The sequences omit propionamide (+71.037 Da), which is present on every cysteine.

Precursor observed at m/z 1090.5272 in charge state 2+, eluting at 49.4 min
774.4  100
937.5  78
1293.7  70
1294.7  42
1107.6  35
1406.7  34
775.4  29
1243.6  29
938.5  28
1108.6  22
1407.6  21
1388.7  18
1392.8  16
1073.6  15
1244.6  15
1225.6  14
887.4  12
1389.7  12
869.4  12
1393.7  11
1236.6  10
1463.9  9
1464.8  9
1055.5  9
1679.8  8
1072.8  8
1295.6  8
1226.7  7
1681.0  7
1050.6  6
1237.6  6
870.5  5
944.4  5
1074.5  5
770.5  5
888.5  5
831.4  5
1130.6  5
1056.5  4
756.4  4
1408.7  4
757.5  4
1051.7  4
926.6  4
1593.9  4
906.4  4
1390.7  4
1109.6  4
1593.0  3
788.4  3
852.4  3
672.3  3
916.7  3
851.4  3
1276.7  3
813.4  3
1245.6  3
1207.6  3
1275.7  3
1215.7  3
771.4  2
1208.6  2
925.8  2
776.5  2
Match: SQDGLSEAVGEGIYPNTTSVR - very strong, 99%
Modified residues: none
Error: +0.2 ppm
Intensity explained: 88%
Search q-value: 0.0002
Neutral mass: 2179.040 Da
Order not shown by the fragments: S1-L5, S6-E7, P15-R21
Labelled peaks: 756.4 [y7-H2O] | 770.5 [b8-H2O] | 774.4 [y7] | 775.4 [y7 iso1] | 788.4 [b8] | 869.4 [b9-H2O] | 887.4 [b9] | 888.5 [b9 iso1] | 937.5 [y8] | 938.5 [y8 iso1] | 944.4 [b10] | 1050.6 [y9] | 1051.7 [y9 iso1] | 1055.5 [b11-H2O] | 1073.6 [b11] | 1074.5 [b11 iso1] | 1107.6 [y10] | 1108.6 [y10 iso1] | 1130.6 [b12] | 1225.6 [b13-H2O] | 1236.6 [y11] | 1237.6 [y11 iso1] | 1243.6 [b13] | 1244.6 [b13 iso1] | 1275.7 [y12-H2O] | 1276.7 [y12-NH3] | 1293.7 [y12] | 1294.7 [y12 iso1] | 1388.7 [b14-H2O] | 1389.7 [b14-H2O iso1] | 1392.8 [y13] | 1393.7 [y13 iso1] | 1406.7 [b14] | 1407.6 [b14 iso1] | 1463.9 [y14] | 1464.8 [y14 iso1] | 1679.8 [y16] | 1681.0 [y16 iso1]

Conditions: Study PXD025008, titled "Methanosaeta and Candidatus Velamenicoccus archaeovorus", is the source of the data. Sample details: run type: fraction series; organism: Methanosaeta and Candidatus Velamenicoccus archaeovorus (enrichment culture); material: cells; medium: methanogenic medium with limonene as carbon source; extract: 10 000 S pellet (10kS cells); fraction: gel slice 04. Cleaved with trypsin. The spectra come from LTQ Orbitrap Velos, and fragmentation was by CID. Expect fragment mass errors of up to 0.5 m/z.